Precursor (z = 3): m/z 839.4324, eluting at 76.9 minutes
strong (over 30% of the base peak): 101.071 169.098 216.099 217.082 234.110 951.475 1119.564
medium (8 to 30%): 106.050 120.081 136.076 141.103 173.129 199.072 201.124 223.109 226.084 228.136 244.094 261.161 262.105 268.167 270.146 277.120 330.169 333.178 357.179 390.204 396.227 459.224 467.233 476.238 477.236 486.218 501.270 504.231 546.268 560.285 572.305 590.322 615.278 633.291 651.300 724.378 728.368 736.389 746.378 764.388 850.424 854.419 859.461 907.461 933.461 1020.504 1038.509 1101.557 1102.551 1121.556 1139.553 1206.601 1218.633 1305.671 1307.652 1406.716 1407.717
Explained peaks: {"216.099": "y2-H2O", "217.082": "y2-NH3", "234.110": "y2", "101.071": "Imm-Q", "169.098": "internal-PA", "228.136": "internal-VQ", "244.094": "b3-H2O", "106.050": "y1", "633.291": "b6-H2O", "764.388": "b7", "746.378": "b7-H2O", "1206.601": "y23-NH3^2", "268.167": "internal-PAV", "390.204": "internal-IEF", "651.300": "b6", "120.081": "Imm-F", "357.179": "b4-H2O", "486.218": "b5-H2O", "396.227": "internal-PAVQ", "141.103": "internal-PA-CO", "501.270": "y5", "504.231": "b5", "477.236": "internal-SIEF", "201.124": "internal-SI", "277.120": "internal-EF", "736.389": "a7", "261.161": "internal-FL", "330.169": "internal-SIE", "476.238": "a5", "270.146": "internal-TPA", "173.129": "internal-SI-CO", "333.178": "y3", "859.461": "b8-H2O", "262.105": "b3"}
Likeliest peptide: SSSIEFLLTSPPAVHSFNTPAVQS (prob. 0.90)
Chemical formula: C113H174N28O37
Calculated monoisotopic mass: 2515.2595 Da
Error: +6.3 ppm
Share of listed intensity explained: 62%
From protein: Cytochrome c oxidase subunit 1 (COX1, P00401)
Neutral mass: 2515.275 Da

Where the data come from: The analysed material came from Saccharomyces cerevisiae. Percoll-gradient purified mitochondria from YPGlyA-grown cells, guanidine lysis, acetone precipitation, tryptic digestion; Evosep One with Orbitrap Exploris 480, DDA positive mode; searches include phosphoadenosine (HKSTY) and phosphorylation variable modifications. Conditions of this sample: material: mitochondria; genotype: fmp40 deletion; method: Orbitrap Exploris 480, DDA positive mode. Digestion protease: trypsin. Fragmentation mode: HCD.